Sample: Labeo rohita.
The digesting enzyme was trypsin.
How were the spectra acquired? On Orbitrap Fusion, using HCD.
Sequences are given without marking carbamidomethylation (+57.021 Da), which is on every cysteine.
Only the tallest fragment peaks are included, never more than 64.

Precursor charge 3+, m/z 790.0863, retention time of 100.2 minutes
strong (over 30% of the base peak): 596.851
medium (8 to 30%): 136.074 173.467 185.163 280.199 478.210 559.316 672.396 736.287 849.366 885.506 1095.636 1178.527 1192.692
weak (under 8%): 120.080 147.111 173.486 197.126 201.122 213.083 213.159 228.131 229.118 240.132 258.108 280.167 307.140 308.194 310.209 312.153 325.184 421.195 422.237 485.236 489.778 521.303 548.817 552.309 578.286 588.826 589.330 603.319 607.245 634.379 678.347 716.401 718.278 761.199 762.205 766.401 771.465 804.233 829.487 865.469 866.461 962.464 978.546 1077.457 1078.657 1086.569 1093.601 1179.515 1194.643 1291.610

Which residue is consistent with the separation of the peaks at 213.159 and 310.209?
The spacing of 97.050 matches proline (P), whose residue mass is 97.053.

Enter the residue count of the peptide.
A total of 21 residues.

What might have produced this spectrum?
1. VLPVINQVDVLTDLLEEGNCK (confidence 99%)

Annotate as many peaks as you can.
y1 147.111
y2 307.140
y4 478.210
y5 607.245
y6 736.287
y7 849.366
y8 962.464
y10 1178.527
y11 1291.610
b2 213.159
b3 310.209
b9 978.546
y6-H2O 718.278
a2 185.163

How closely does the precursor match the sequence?
Compared with the calculated m/z (790.0858), the error amounts to +0.6 ppm.

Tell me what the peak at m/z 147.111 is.
Ion y1 is the peak at m/z 147.111: the last residue (K), charge 1+.